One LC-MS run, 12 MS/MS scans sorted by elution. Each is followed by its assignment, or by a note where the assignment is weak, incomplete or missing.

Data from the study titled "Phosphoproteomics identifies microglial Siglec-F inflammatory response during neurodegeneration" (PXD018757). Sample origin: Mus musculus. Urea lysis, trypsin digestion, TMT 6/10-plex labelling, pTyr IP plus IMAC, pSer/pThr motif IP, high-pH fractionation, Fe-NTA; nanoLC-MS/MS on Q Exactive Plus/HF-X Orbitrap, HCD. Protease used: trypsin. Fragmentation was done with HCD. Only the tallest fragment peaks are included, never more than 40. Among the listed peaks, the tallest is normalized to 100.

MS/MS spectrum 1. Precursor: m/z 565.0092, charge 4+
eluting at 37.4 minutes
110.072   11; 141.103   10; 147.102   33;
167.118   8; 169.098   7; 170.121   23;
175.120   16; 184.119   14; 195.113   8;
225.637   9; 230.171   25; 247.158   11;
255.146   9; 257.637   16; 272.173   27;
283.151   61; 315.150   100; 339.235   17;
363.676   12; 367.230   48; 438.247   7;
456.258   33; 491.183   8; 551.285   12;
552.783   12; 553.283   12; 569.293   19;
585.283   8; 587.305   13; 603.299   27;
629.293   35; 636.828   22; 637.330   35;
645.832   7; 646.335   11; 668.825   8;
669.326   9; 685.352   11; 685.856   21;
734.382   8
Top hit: (tmt)-HM(ox)DPPPAPM(ox)QDRS(ph)PSPR, 85%; (tmt)-HM(ox)DPPPAPM(ox)QDRSPS(ph)PR, 10%
Positional isomers that this scan does not fully resolve.
Precursor mass error: +2.5 ppm; Matched intensity: 54%; Bonds covered: 7 of 16; Order not shown by the fragments: P5-S13, P14-S15
Ion assignments (best match): 175.120: y1 +R | 272.173: y2 +P | 456.258: y4 +PS | 367.230: b1 +(tmt)-H | 184.119: b1(2+) | 257.637: b2(2+) +M(ox) | 629.293: b3 +D | 315.150: b3(2+) | 363.676: b4(2+) +P | 255.146: y2-NH3 | 438.247: y4-H2O | 668.825: y12-H3PO4(2+) | 339.235: a1 | 141.103: int(PA-CO) | 167.118: int(PP-CO) | 169.098: int(PA) | 195.113: int(PP) | 110.072: imm(H) | 230.171: cleaved tag | 669.326: y12-H3PO4(2+)+i

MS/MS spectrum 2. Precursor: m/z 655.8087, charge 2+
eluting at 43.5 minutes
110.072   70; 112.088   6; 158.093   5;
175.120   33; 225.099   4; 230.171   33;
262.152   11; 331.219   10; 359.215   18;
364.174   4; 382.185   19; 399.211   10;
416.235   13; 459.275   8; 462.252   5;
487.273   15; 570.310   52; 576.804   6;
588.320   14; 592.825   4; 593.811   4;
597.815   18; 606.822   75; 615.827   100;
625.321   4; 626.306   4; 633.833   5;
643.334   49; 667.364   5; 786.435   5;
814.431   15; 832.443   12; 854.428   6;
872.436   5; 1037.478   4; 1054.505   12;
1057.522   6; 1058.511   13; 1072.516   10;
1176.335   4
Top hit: (tmt)-EGAT(ph)PFHSR, 99%
Precursor mass error: +0.7 ppm; Matched intensity: 67%; Bonds covered: 7 of 8; Order not shown by the fragments: P5-F6
Ion assignments: 175.120: y1 +R | 262.152: y2 +S | 399.211: y3 +H | 643.334: y5 +PF | 359.215: b1 +(tmt)-E | 416.235: b2 +G | 487.273: b3 +A | 158.093: y1-NH3 | 382.185: y3-NH3 | 625.321: y5-H2O | 626.306: y5-NH3 | 854.428: y8-H3PO4 | 570.310: b4-H3PO4 | 667.364: b5-H3PO4 | 814.431: b6-H3PO4 | 331.219: a1 | 459.275: a3 | 606.822: precursor-H3PO4(2+) | 225.099: int(HS) | 110.072: imm(H) | 112.088: imm(R-NH3) | 230.171: cleaved tag

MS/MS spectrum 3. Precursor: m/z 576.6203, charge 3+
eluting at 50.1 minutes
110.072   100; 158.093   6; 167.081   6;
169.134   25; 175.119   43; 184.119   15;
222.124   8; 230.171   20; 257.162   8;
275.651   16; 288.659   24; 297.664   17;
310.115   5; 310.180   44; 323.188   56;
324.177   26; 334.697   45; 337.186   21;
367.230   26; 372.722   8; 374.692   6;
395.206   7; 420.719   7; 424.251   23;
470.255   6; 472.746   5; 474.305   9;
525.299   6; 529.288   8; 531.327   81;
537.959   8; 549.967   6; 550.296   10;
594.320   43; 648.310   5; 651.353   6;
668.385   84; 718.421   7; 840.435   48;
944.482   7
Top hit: (tmt)-HGTS(ph)PVGDHGSLVR, 95%
Precursor mass error: +2.1 ppm; Matched intensity: 67%; Bonds covered: 9 of 13; Order not shown by the fragments: S4-P5, G7-D8, S11-V13
Ion assignments: 175.119: y1 +R | 474.305: y4 +SLV | 531.327: y5 +G | 668.385: y6 +H | 334.697: y6(2+) | 840.435: y8 +GD | 420.719: y8(2+) | 470.255: y9(2+) +V | 367.230: b1 +(tmt)-H | 184.119: b1(2+) | 424.251: b2 +G | 525.299: b3 +T | 158.093: y1-NH3 | 257.162: y2-NH3 | 651.353: y6-NH3 | 594.320: b4-H3PO4 | 297.664: b4-H3PO4(2+) | 310.115: int(GDH) | 395.206: int(HGSL) | 110.072: imm(H) | 230.171: cleaved tag

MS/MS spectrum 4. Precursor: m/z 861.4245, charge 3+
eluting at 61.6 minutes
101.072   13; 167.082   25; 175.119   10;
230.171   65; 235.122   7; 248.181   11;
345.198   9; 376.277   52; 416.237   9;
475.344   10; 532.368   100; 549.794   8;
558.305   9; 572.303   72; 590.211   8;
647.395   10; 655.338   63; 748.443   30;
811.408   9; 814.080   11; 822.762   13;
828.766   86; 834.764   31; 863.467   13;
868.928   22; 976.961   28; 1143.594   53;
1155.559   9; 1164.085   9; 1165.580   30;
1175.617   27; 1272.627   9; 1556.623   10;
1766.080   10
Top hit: (tmt)-DALREQSNPS(ph)PSQDTDGVK(tmt), 99%
Precursor mass error: +3.5 ppm; Matched intensity: 76%; Bonds covered: 10 of 18; Order not shown by the fragments: L3-N8, P9-S10, P11-Q13
Ion assignments: 376.277: y1 +K(tmt) | 475.344: y2 +V | 532.368: y3 +G | 647.395: y4 +D | 748.443: y5 +T | 863.467: y6 +D | 1175.617: y9 +PSQ | 345.198: b1 +(tmt)-D | 416.237: b2 +A | 1143.594: b8 | 572.303: b8(2+) | 655.338: b10-H3PO4(2+) | 811.408: b13-H3PO4(2+) | 868.928: b14-H3PO4(2+) | 976.961: b16-H3PO4(2+) | 828.766: precursor-H3PO4(3+) | 101.072: imm(Q) | 230.171: cleaved tag

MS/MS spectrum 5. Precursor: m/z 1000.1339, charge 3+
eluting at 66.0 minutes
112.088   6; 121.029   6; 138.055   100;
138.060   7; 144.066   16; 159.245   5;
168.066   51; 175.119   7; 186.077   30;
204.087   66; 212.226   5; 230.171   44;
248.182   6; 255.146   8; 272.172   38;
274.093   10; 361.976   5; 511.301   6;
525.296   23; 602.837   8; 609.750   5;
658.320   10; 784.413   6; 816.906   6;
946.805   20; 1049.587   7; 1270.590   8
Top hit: (tmt)-SSC(cam)K(tmt)QPGM(ox)GPGS(ph)PVSDVDQEEPR, 55%
Ion assignments: 175.119: y1 +R | 272.172: y2 +P | 658.320: y5 +QEE | 1270.590: y11 | 1049.587: b5 | 525.296: b5(2+) | 255.146: y2-NH3 | 112.088: imm(R-NH3) | 230.171: cleaved tag

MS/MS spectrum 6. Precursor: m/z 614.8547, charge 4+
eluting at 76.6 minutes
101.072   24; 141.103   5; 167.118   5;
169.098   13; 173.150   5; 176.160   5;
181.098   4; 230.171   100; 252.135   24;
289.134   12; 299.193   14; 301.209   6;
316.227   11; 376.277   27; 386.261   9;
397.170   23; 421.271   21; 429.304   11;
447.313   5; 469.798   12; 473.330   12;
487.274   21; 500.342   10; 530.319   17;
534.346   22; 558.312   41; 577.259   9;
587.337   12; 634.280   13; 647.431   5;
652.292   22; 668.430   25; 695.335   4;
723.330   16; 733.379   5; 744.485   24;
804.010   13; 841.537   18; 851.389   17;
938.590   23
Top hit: (tmt)-S(ph)PTGAQPAAAK(tmt)PPPLSAK(tmt), 99%
Precursor mass error: +3.6 ppm; Matched intensity: 65%; Bonds covered: 11 of 17; Order not shown by the fragments: P2-G4, P7-K11
Ion assignments: 376.277: y1 +K(tmt) | 447.313: y2 +A | 534.346: y3 +S | 647.431: y4 +L | 744.485: y5 +P | 841.537: y6 +P | 421.271: y6(2+) | 938.590: y7 +P | 469.798: y7(2+) | 397.170: b1 +(tmt)-S(ph) | 652.292: b4 +PTG | 723.330: b5 +A | 851.389: b6 +Q | 429.304: y2-H2O | 577.259: b3-H2O | 634.280: b4-H2O | 695.335: a5 | 500.342: int(AAK(tmt)) | 668.430: int(PAAAK(tmt)) | 101.072: imm(Q) | 230.171: cleaved tag

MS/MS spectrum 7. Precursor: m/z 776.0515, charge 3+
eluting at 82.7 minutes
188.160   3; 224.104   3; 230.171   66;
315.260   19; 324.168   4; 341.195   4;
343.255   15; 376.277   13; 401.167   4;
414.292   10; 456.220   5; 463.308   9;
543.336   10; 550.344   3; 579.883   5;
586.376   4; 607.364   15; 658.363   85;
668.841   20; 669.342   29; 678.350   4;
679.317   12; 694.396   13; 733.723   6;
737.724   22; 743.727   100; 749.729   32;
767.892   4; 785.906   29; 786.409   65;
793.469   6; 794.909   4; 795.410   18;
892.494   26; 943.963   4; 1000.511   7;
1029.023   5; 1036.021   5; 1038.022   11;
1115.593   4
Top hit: (tmt)-IAEDPSRDGPS(ph)PTSGSSK(tmt), 95%
Precursor mass error: +3.1 ppm; Matched intensity: 54%; Bonds covered: 10 of 17; Order not shown by the fragments: P5-S11, P12-T13
Ion assignments: 376.277: y1 +K(tmt) | 463.308: y2 +S | 550.344: y3 +S | 607.364: y4 +G | 694.396: y5 +S | 892.494: y7 +PT | 343.255: b1 +(tmt)-I | 414.292: b2 +A | 543.336: b3 +E | 658.363: b4 +D | 1115.593: y10-H3PO4 | 785.906: y14-H3PO4(2+) | 668.841: b11-H3PO4(2+) | 767.892: b13-H3PO4(2+) | 315.260: a1 | 341.195: int(PSR) | 456.220: int(DPSR) | 230.171: cleaved tag | 669.342: b11-H3PO4(2+)+i

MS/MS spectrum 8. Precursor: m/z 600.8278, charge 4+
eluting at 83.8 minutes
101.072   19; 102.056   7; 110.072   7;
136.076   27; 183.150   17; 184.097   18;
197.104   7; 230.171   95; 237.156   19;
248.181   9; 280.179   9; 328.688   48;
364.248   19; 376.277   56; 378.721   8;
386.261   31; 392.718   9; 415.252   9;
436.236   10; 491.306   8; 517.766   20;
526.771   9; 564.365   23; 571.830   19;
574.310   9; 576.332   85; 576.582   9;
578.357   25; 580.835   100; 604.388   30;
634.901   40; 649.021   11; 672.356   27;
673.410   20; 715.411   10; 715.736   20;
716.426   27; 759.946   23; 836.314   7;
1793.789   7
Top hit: (tmt)-RSNS(ph)QSYIGRPIQLDK(tmt), 90%; (tmt)-RS(ph)NSQSYIGRPIQLDK(tmt), 5%
Positional isomers that this scan does not fully resolve.
Precursor mass error: +3.9 ppm; Matched intensity: 58%; Bonds covered: 8 of 15; Order not shown by the fragments: R1-S2, N3-Q5, G9-Q13
Ion assignments (best match): 376.277: y1 +K(tmt) | 491.306: y2 +D | 604.388: y3 +L | 578.357: y8(2+) | 634.901: y9(2+) +I | 716.426: y10(2+) +Y | 759.946: y11(2+) +S | 237.156: b2(2+) +(tmt)-RS | 328.688: b4-H3PO4(2+) | 392.718: b5-H3PO4(2+) | 436.236: b6-H3PO4(2+) | 517.766: b7-H3PO4(2+) | 574.310: b8-H3PO4(2+) | 576.332: precursor-H3PO4(4+) | 101.072: imm(Q) | 136.076: imm(Y) | 230.171: cleaved tag | 576.582: precursor-H3PO4(4+)+i

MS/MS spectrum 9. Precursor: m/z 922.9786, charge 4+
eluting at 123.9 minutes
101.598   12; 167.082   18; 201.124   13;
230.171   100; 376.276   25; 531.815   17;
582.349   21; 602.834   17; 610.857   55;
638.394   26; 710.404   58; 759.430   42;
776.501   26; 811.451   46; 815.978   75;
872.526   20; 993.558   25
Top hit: (tmt)-PGPTQTLS(ph)PNGENNNDIIQDNGTIIPFRK(tmt), 90%
Precursor mass error: +5.1 ppm; Matched intensity: 73%; Bonds covered: 8 of 28; Order not shown by the fragments: P1-T4, L7-D16, Q19-I25, P26-R28
Ion assignments: 376.276: y1 +K(tmt) | 776.501: y4 +PFR | 759.430: y11(2+) | 815.978: y12(2+) +I | 872.526: y13(2+) +I | 582.349: b4 | 710.404: b5 +Q | 811.451: b6 +T | 993.558: b8-H3PO4 | 230.171: cleaved tag

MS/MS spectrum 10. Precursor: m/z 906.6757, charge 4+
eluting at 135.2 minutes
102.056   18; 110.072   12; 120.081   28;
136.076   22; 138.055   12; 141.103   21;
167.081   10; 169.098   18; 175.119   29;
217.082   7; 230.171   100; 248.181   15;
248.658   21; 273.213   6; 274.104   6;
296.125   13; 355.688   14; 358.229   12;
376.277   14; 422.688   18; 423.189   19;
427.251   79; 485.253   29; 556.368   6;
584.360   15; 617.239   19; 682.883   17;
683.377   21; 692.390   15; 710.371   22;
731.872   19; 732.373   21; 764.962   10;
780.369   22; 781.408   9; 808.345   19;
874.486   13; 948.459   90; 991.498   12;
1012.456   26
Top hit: (tmt)-AGS(ph)PGEAPEK(tmt)PPFC(cam)DFSEGLPAPM(ox)DFYR, 90%
Precursor mass error: +5.0 ppm; Matched intensity: 73%; Bonds covered: 7 of 27; Order not shown by the fragments: A1-G2, S3-E6, A7-K10, P11-L20, P21-A22, P23-D25, F26-Y27
Ion assignments: 175.119: y1 +R | 485.253: y3 +FY | 422.688: y6(2+) +PM(ox)D | 1012.456: y8 +PA | 358.229: b2 +(tmt)-AG | 808.345: b6 | 731.872: b10(2+) | 780.369: y6-CH4SO | 948.459: y8-CH4SO | 427.251: b3-H3PO4 | 710.371: b6-H3PO4 | 781.408: b7-H3PO4 | 682.883: b10-H3PO4(2+) | 273.213: a1 | 274.104: int(SEG) | 584.360: int(PEK(tmt)) | 617.239: int(PPFC(cam)D) | 102.056: imm(E) | 120.081: imm(F) | 136.076: imm(Y) | 230.171: cleaved tag | 423.189: y6(2+)+i | 732.373: b10(2+)+i

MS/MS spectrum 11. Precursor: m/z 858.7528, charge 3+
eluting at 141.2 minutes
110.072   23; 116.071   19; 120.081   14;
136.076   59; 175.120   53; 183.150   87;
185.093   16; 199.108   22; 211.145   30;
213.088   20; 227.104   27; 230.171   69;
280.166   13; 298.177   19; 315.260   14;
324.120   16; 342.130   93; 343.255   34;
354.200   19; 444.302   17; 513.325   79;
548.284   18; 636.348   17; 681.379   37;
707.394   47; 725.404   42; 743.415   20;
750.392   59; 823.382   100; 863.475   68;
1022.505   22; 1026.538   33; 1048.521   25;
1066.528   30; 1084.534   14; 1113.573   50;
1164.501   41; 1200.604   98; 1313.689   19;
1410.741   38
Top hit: (tmt)-LTS(ph)PDPEDPLSSYINANYIR, 98%
Precursor mass error: +4.4 ppm; Matched intensity: 84%; Bonds covered: 12 of 19; Order not shown by the fragments: S3-D5, P6-D8, A16-I19
Ion assignments: 175.120: y1 +R | 636.348: y5 | 750.392: y6 +N | 863.475: y7 +I | 1026.538: y8 +Y | 1113.573: y9 +S | 1200.604: y10 +S | 1313.689: y11 +L | 1410.741: y12 +P | 343.255: b1 +(tmt)-L | 444.302: b2 +T | 823.382: b5 +S(ph)PD | 1164.501: b8 +PED | 548.284: y4-NH3 | 513.325: b3-H3PO4 | 725.404: b5-H3PO4 | 1066.528: b8-H3PO4 | 315.260: a1 | 183.150: int(PL-CO) | 185.093: int(PD-CO) | 199.108: int(PE-CO) | 211.145: int(PL) | 213.088: int(PD) | 227.104: int(PE) | 280.166: int(PLS-H2O) | 298.177: int(PLS) | 324.120: int(DPE-H2O) | 342.130: int(DPE) | 136.076: imm(Y) | 230.171: cleaved tag

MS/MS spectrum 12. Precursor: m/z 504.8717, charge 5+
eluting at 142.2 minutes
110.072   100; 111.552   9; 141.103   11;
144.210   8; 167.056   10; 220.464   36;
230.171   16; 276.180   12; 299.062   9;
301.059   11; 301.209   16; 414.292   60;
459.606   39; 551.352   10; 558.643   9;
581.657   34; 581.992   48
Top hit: (tmt)-AIHEPAES(ph)PREFFRPAK(tmt), 90%
Precursor mass error: +5.1 ppm; Matched intensity: 58%; Bonds covered: 4 of 16; Order not shown by the fragments: E4-S8, P9-K17
Ion assignments: 459.606: y9(3+) | 301.209: b1 +(tmt)-A | 414.292: b2 +I | 551.352: b3 +H | 276.180: b3(2+) | 110.072: imm(H) | 230.171: cleaved tag